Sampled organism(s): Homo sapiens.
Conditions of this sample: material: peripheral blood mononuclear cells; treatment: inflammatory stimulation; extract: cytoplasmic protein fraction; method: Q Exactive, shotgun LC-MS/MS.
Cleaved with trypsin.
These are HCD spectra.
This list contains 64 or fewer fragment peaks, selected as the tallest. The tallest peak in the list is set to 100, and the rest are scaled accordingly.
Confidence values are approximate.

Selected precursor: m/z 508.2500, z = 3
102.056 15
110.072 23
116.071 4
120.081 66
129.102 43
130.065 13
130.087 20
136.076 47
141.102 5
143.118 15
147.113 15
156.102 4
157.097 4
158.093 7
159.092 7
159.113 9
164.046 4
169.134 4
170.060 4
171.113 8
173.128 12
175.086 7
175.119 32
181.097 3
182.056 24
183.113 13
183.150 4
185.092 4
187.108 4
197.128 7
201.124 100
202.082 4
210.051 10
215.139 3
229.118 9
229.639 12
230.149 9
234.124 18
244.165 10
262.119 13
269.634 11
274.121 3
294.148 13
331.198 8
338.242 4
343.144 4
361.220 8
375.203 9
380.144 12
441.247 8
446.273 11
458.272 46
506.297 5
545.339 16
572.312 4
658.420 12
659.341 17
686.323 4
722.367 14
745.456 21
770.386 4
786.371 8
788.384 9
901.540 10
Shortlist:
1. NFLC(cam)SLESNPSVR [high, 99%]
Calculated monoisotopic mass: 1521.7246 Da
Matched intensity: 31%
Cleavages seen: 8 of 12
Taxon: Homo sapiens
Neutral mass: 1521.728 Da
Labelled peaks:
* 102.056 = Imm-E
* 120.081 = Imm-F
* 158.093 = y1-NH3
* 175.119 = y1
* 229.639 = y4 2+
* 234.124 = a2
* 262.119 = b2
* 361.220 = y3
* 375.203 = b3
* 441.247 = y4-NH3
* 458.272 = y4
* 572.312 = y5
* 659.341 = y6
* 770.386 = y7-H2O
* 788.384 = y7